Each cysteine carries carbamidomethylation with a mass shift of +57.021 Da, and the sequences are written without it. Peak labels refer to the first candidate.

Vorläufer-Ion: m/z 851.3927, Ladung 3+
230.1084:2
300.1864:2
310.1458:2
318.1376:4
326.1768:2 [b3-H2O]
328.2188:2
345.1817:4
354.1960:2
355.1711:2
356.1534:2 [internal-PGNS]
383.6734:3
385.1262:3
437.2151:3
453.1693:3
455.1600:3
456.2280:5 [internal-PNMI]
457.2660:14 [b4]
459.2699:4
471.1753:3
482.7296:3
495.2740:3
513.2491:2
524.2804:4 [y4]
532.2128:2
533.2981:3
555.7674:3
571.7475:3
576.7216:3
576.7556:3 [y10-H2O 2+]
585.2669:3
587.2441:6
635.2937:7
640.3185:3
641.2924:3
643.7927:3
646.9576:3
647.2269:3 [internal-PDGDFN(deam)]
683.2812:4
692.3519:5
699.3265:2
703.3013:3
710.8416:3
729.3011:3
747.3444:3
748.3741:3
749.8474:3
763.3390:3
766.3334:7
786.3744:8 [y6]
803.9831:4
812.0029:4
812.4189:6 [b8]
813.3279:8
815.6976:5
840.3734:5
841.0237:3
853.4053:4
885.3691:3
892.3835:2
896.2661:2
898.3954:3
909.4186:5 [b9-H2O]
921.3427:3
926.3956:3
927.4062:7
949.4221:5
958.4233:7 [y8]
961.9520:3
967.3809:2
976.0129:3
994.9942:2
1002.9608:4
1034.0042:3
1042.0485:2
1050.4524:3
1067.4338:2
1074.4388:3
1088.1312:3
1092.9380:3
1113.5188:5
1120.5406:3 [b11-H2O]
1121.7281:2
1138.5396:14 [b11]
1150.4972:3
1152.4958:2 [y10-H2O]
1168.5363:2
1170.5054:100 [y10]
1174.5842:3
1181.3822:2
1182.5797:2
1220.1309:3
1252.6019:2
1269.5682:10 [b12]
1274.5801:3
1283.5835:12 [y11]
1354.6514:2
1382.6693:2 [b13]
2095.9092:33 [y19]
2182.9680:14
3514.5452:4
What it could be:
* TLEIPGNSDPNMIPDGDFN(deam)SYVR 0.90
PTMs: deamidation on N19; Error: +1.0 ppm; Matched intensity: 46%; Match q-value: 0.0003

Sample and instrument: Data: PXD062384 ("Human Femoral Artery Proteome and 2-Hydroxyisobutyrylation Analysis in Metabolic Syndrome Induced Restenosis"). Sample species: Homo sapiens. Protease: trypsin. MS instrument: timsTOF Pro. Fragment peaks have been charge-reduced to 1+ wherever their charge could be determined.